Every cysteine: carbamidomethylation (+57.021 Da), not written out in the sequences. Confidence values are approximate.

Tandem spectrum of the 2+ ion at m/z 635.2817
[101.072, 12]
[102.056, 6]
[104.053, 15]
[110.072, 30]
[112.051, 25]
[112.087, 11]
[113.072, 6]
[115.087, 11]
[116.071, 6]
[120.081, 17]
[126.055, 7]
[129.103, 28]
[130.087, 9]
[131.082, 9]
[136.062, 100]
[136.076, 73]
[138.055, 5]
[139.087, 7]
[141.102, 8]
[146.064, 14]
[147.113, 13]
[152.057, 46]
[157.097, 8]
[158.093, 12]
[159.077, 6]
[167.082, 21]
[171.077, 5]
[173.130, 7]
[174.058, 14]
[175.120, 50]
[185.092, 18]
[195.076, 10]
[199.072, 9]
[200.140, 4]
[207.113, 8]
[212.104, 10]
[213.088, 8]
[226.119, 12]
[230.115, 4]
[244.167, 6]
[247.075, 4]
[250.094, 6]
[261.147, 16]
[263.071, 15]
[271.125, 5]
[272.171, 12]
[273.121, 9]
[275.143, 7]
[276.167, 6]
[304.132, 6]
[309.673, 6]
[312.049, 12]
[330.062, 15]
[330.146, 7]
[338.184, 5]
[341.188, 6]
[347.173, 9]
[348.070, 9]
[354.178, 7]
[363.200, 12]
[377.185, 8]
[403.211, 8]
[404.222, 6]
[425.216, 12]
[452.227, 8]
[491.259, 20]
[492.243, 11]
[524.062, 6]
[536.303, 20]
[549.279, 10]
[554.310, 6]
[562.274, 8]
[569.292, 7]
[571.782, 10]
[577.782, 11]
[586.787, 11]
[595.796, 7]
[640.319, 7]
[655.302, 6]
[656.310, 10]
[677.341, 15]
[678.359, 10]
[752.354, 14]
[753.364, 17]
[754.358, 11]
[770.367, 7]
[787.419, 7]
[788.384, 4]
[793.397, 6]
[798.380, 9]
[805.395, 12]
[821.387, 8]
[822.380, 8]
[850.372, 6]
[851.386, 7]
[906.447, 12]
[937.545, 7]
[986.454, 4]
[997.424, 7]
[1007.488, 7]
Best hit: M(ox)DTTQWSQTR - fairly high, 90%
Precursor mass error: +2.6 ppm
Intensity explained: 17%
Stretches of unproven order: M1-D2
Matched peaks: y1+ (175.120), y4+ (491.259), b2+ (263.071), y5+ (677.341), M immonium (104.053), y1-NH3+ (158.093), y6+ (805.395), Q immonium (101.072), y7+ (906.447), R-NH3 immonium (112.087), b2-CH4SO+ (199.072), y8+ (1007.488), y3+ (404.222), y2+ (276.167), y6-NH3+ (788.384)

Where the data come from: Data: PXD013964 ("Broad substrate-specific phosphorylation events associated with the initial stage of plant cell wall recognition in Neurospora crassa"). Source organism: Neurospora crassa. Recorded for this sample: strain: FGSC 2489; genotype: wild type; medium: Vogel's salts, pre-grown on 2% sucrose; treatment: cellobiose; dose: 0.5%; time: 2 minute; extract: IMAC phosphopeptide enrichment. The peptides result from digestion with trypsin. The instrument was Q Exactive.